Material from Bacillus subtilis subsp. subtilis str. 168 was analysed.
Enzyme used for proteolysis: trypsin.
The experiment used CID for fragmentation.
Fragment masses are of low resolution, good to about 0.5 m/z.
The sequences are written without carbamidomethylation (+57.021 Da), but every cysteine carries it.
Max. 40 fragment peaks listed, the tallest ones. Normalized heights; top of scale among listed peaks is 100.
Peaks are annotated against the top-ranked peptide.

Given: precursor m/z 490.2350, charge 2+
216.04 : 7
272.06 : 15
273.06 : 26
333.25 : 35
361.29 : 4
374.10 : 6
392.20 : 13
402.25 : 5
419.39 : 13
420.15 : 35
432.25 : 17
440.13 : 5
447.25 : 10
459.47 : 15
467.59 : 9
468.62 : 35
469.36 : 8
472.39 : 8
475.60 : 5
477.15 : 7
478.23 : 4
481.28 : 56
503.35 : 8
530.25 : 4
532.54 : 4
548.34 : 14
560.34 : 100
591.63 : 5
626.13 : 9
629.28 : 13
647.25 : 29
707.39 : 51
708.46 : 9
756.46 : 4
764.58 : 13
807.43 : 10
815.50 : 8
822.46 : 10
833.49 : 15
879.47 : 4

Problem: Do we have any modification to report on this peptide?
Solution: Reportable modification: yes; carbamylation on the N-terminus.

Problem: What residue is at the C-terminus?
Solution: It is lysine (K).

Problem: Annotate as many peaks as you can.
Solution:
ion	m/z
y2+ +WK	333.25
y3+ +V	432.25
y4+ +A	503.35
y5+ +G	560.34
y6+ +F	707.39
y7+ +G	764.58
y8+ +D	879.47
b2+ +(+43.01)-GD	216.04
b3+ +G	273.06
b4+ +F	420.15
b5+ +G	477.15
b6+ +A	548.34
b7+ +V	647.25
b8+ +W	833.49
b4-H2O+	402.25
b6-H2O+	530.25
b7-H2O+	629.28
a4+	392.20
precursor-H2O++	481.28
y6+ M+1	708.46

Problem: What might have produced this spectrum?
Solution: {"(+43.01)-GDGFGAVWK": 0.90}

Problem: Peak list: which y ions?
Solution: y2, y3, y4, y5, y6, y7 and y8.

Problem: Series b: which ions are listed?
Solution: b2, b3, b4, b5, b6, b7 and b8.

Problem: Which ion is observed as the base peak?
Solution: Peak at m/z 560.34, assigned y5+: the last 5 residues (GAVWK), charge 1+.